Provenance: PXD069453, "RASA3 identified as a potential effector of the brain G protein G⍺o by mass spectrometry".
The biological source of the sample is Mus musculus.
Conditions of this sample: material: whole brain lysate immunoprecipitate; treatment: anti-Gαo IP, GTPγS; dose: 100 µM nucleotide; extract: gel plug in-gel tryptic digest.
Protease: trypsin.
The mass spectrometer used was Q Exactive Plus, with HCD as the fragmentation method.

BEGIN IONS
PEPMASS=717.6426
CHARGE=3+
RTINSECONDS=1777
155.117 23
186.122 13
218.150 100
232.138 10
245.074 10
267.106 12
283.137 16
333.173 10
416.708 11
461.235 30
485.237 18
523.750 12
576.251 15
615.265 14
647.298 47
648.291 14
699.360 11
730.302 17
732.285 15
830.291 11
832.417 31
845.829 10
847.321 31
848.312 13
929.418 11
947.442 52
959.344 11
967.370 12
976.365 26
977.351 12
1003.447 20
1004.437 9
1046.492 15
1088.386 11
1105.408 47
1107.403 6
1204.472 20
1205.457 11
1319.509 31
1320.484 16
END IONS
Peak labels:
218.150	y2 +AK
333.173	y3 +D
461.235	y5 +GA
576.251	y6 +D
647.298	y7 +A
832.417	y9 +GK
416.708	y9^2+
947.442	y10 +D
1046.492	y11 +V
523.750	y11^2+
155.117	b1 +(+26.02)-K
485.237	b5
732.285	b7 +C(+57.02)S
847.321	b8 +D
976.365	b9 +E
1105.408	b10 +E
1204.472	b11 +V
1319.509	b12 +D
929.418	y10-H2O
830.291	b8-NH3
959.344	b9-NH3
1088.386	b10-NH3
186.122	internal-GK
245.074	internal-DE
Proposed sequence: (+26.02)-KGTGDC(+57.02)SDEEVDGKADGADAK (90%)
Theoretical neutral mass: 2149.9070 Da
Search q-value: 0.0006
Source protein: Myosin-9 (Myh9, Q8VDD5)
Residues: 1937-1957
Organism: Mus musculus
Precursor neutral mass: 2149.906 Da
Order not shown by the fragments: G2-D5, C6-S7, G13-K14, G17-A18, A20-K21